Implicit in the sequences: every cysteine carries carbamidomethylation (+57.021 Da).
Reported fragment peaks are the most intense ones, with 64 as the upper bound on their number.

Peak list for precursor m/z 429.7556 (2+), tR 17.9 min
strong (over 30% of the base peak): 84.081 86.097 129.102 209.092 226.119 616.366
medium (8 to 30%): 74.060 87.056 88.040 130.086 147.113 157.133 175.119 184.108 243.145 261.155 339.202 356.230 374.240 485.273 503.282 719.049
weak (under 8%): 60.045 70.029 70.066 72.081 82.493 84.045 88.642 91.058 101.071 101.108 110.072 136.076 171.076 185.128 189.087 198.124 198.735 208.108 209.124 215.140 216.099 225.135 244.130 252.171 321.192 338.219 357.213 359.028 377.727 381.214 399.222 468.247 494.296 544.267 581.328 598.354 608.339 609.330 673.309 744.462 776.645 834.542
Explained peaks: y1 +K at 147.113; y2 +N at 261.155; y3 +I at 374.240; y4 +E at 503.282; y5 +I at 616.366; y6 +K at 744.462; b2 +NK at 243.145; b3 +I at 356.230; b4 +E at 485.273; b5 +I at 598.354; y1-H2O at 129.102; y1-NH3 at 130.086; y2-NH3 at 244.130; y3-NH3 at 357.213; b2-H2O at 225.135; b2-NH3 at 226.119; b3-H2O at 338.219; b3-NH3 at 339.202; b4-NH3 at 468.247; b5-NH3 at 581.328; a1 at 87.056; imm E-H2O at 84.045; imm K-NH3 at 84.081; imm L/I at 86.097; imm K at 101.108
Possible peptides:
1) NKIEINK [0.99]
Mods: none
Molecular formula: C37H67N11O12
Monoisotopic mass: 857.4971 Da
Share of listed intensity explained: 68%
Bonds covered: 6 of 6
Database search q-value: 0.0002
Taxon: Schistosoma mansoni
Order not shown by the fragments: none

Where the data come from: The biological material was derived from Schistosoma mansoni. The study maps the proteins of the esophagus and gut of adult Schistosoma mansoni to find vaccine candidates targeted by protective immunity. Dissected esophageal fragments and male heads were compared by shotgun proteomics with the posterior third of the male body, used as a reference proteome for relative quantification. Conditions of this sample: material: esophageal fragment; time: adult, 45 days after mouse infection. The sample was digested using trypsin.